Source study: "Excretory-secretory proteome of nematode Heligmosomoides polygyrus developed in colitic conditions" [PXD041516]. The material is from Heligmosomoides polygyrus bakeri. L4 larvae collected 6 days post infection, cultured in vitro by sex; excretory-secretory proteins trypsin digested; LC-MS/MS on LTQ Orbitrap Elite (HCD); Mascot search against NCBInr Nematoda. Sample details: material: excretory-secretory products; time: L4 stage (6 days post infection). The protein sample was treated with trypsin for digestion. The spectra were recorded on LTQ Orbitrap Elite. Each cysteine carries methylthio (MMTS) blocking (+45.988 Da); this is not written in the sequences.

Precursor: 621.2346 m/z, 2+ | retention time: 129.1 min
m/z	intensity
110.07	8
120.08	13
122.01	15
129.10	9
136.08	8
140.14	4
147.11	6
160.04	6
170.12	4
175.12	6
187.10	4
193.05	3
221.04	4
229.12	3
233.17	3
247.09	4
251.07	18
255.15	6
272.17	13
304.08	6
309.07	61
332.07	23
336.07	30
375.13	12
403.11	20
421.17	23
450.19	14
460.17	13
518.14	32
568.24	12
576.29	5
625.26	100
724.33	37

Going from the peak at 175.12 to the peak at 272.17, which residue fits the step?
Gap: 97.05 | Match: proline (P) | Residue mass: 97.05

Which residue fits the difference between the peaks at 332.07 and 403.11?
For a gap of 71.04, the match is alanine (A), with residue mass 71.04.

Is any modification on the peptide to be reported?
Yes, namely cyclisation to pyroglutamate on the N-terminus.

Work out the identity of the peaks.
175.12 [y1] | 272.17 [y2] | 421.17 [y3] | 568.24 [y4] | 625.26 [y5] | 724.33 [y6] | 332.07 [b3] | 403.11 [b4] | 518.14 [b5] | 255.15 [y2-NH3] | 304.08 [a3] | 193.05 [int(AC-CO)] | 221.04 [int(AC)] | 336.07 [int(CAD)] | 120.08 [immonium F]

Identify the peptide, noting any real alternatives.
[Gln->pyro-Glu]-QACADVGFCPR (confidence 99%)